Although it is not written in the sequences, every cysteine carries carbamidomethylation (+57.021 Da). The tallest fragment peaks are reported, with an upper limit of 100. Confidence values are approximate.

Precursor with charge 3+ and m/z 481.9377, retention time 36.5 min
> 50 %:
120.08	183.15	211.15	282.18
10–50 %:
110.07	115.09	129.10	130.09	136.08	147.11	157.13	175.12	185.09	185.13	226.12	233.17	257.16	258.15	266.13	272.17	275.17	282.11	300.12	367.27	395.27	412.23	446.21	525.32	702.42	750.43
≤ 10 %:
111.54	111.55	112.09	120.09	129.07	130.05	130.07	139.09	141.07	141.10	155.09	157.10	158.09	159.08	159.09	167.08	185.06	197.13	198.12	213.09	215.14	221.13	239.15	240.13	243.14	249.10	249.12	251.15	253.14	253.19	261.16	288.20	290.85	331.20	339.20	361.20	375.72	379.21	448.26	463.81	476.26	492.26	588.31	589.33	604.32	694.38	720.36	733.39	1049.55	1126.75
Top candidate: PLALPSDPQLHQK
Match confidence: very high
Chemical formula: C65H106N18O19; Calculated mass: 1442.7882 Da; Matched intensity: 71%; Backbone bonds with an ion: 8 of 12; Protein match: Autoimmune regulator (AIRE, O43918); Position in protein: 282-294
Annotation: 110.07 [imm H], 129.10 [y1-H2O], 130.09 [y1-NH3], 147.11 [y1], 157.10 [int PS-CO], 157.13 [int LA-CO], 167.08 [int PS-H2O], 183.15 [a2], 185.09 [int PS], 185.13 [int LA], 198.12 [int PQ-CO], 211.15 [b2], 226.12 [int PQ], 251.15 [int LH], 257.16 [y2-H2O], 258.15 [y2-NH3], 266.13 [int HQ], 275.17 [y2], 282.11 [int PSD-H2O], 282.18 [b3], 300.12 [int PSD], 339.20 [int PQL], 367.27 [a4], 375.72 [y6 2+], 379.21 [int QLH], 395.27 [b4], 412.23 [y3], 476.26 [precursor-NH3 3+], 525.32 [y4], 604.32 [int PQLHQ], 694.38 [b7], 750.43 [y6], 1049.55 [y9]

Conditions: The biological source of the sample is Homo sapiens. Fragmented using HCD.